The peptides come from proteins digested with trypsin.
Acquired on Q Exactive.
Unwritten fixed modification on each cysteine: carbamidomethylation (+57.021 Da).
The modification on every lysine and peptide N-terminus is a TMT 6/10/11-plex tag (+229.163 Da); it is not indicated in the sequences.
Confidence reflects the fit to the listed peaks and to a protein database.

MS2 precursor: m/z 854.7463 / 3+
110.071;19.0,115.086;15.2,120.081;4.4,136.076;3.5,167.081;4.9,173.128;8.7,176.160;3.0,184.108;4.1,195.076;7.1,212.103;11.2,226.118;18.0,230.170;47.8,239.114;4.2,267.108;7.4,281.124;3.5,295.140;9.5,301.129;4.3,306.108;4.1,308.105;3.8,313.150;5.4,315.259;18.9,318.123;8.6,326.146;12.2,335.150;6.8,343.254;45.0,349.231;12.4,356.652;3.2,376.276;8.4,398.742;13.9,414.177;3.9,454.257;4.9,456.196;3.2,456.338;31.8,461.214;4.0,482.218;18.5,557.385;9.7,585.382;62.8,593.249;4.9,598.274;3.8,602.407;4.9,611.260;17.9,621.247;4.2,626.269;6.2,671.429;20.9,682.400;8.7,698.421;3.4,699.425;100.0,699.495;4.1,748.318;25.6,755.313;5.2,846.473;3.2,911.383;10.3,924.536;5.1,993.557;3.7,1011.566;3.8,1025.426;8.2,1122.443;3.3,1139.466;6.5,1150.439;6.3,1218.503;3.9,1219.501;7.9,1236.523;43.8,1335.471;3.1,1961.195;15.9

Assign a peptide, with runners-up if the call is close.
1) ILENPQSLSDPNNYHEFCR (confidence 99%)

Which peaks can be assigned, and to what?
110.071 -> H immonium; 120.081 -> F immonium; 136.076 -> Y immonium; 184.108 -> int(NP-CO); 212.103 -> int(NP); 226.118 -> int(PQ); 230.170 -> intact tag; 239.114 -> int(HE-CO); 267.108 -> int(HE); 295.140 -> int(PQS-H2O); 301.129 -> int(YH); 308.105 -> int(FC); 313.150 -> int(PQS); 315.259 -> a_1; 318.123 -> y_2-NH3; 326.146 -> int(PNN); 335.150 -> y_2; 343.254 -> b_1; 414.177 -> int(HEF); 456.196 -> y_6++; 456.338 -> b_2; 482.218 -> y_3; 557.385 -> a_3; 585.382 -> b_3; 593.249 -> y_4-H2O; 611.260 -> y_4; 626.269 -> int(PNNYH); 671.429 -> a_4; 682.400 -> b_4-NH3; 699.425 -> b_4; 748.318 -> y_5; 755.313 -> int(PNNYHE); 911.383 -> y_6; 924.536 -> b_6; 993.557 -> b_7-H2O; 1011.566 -> b_7; 1025.426 -> y_7; 1122.443 -> y_8-NH3; 1139.466 -> y_8; 1218.503 -> y_9-H2O; 1219.501 -> y_9-NH3; 1236.523 -> y_9

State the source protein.
Exportin-7 (XPO7, Q9UIA9), residues 314 to 332.

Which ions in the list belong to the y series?
y2, y3, y4, y5, y6, y7, y8 and y9.